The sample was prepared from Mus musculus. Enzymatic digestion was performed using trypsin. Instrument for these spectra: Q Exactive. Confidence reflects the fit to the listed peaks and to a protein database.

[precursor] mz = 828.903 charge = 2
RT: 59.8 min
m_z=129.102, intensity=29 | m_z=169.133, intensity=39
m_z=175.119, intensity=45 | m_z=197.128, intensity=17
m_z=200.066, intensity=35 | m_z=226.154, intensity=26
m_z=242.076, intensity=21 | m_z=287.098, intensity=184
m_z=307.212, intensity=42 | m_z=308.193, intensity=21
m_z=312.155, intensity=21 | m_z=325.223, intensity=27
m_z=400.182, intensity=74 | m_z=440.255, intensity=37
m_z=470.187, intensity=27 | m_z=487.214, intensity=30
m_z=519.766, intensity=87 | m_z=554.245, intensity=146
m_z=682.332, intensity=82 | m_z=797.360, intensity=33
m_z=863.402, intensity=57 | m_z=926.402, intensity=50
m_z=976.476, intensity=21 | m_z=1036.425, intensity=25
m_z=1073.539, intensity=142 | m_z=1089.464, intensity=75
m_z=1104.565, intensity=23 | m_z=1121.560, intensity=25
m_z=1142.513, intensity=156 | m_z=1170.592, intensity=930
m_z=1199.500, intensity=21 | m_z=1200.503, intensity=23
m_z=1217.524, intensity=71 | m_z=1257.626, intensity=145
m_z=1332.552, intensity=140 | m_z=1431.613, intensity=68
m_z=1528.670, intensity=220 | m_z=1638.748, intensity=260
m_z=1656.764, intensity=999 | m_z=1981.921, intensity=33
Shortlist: {"[Carbamidomethyl]-DNLSPPLGQC[Carbamidomethyl]LTER": 0.60, "D[Carbamidomethyl]NLSPPLGQC[Carbamidomethyl]LTER": 0.15}
The doubt is over which residue is modified.
Neutral mass: 1655.791 Da
Fragment assignments (top candidate): 175.12 (y1), 287.10 (b2), 400.18 (b3), 470.19 (b4-NH3), 487.21 (b4), 863.40 (y7), 1073.54 (y9), 1170.59 (y10), 1257.63 (y11)